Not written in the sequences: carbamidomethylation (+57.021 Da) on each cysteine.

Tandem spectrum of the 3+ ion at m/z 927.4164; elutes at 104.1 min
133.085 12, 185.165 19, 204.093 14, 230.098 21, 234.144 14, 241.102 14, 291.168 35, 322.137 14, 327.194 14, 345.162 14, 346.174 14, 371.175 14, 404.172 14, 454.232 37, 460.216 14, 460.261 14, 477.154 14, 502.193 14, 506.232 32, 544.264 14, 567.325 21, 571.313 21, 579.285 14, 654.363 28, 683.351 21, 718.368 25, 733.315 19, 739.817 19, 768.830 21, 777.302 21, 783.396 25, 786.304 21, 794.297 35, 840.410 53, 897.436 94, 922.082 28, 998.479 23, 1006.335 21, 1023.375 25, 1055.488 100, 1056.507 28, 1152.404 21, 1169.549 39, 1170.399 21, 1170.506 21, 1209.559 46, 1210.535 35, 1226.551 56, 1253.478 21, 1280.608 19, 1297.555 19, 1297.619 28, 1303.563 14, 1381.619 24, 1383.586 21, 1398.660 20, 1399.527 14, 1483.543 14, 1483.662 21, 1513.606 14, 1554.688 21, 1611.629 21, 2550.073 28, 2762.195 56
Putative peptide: VIPNFM[+15.9949]CQGGDFTAGNGTGGESIYGSK (prob. 0.99)
Elemental formula: C118H178N32O42S2
Matched intensity: 52%
Bond coverage: 15 of 26
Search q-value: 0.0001
Species: Arabidopsis thaliana
Measured neutral mass: 2779.227 Da
Peak labels: 234.144 = y2 +SK | 291.168 = y3 +G | 454.232 = y4 +Y | 567.325 = y5 +I | 783.396 = y7 +ES | 840.410 = y8 +G | 897.436 = y9 +G | 998.479 = y10 +T | 1055.488 = y11 +G | 1169.549 = y12 +N | 1226.551 = y13 +G | 1297.619 = y14 +A | 1398.660 = y15 +T | 571.313 = b5 | 718.368 = b6 +M[+15.9949] | 1483.662 = b13 | 1554.688 = b14 +A | 1209.559 = y13-NH3 | 1381.619 = y15-NH3 | 1170.506 = y23-NH3++ | 2550.073 = y25-H2O | 654.363 = b6-CH4SO | 185.165 = a2 | 794.297 = internal-PNFM[+15.9949]CQ

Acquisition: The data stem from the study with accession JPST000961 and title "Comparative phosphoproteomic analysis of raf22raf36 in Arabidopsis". Sample origin: Arabidopsis thaliana. The proteins underwent trypsin digestion. MS instrument: TripleTOF 5600.